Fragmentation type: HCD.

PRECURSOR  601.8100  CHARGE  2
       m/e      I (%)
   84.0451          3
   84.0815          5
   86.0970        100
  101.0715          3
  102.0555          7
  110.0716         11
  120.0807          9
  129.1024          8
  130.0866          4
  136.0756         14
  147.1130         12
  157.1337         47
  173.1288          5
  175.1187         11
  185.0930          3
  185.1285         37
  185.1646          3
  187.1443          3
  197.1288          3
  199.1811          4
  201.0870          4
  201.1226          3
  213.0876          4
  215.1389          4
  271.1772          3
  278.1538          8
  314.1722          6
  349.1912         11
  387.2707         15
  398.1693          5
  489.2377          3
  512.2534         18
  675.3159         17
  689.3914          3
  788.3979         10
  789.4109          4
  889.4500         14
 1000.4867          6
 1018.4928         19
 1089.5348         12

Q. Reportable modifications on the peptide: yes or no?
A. None to report.

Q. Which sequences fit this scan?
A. LAETLYYAMK (99%)

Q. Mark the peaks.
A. 147.1130 is y1, 278.1538 is y2, 349.1912 is y3, 512.2534 is y4, 675.3159 is y5, 788.3979 is y6, 889.4500 is y7, 1018.4928 is y8, 1089.5348 is y9, 185.1285 is b2, 314.1722 is b3, 129.1024 is y1-H2O, 130.0866 is y1-NH3, 1000.4867 is y8-H2O, 157.1337 is a2, 187.1443 is internal TL-CO, 197.1288 is internal TL-H2O, 201.0870 is internal AE, 215.1389 is internal TL, 398.1693 is internal YYA, 84.0451 is imm E-H2O, 84.0815 is imm K-NH3, 86.0970 is imm L/I, 102.0555 is imm E, 136.0756 is imm Y

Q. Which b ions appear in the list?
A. b2 and b3.

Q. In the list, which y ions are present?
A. y1, y2, y3, y4, y5, y6, y7, y8 and y9.

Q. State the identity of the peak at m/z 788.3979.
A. m/z 788.3979 is y6: the last 6 residues (LYYAMK), charge 1+.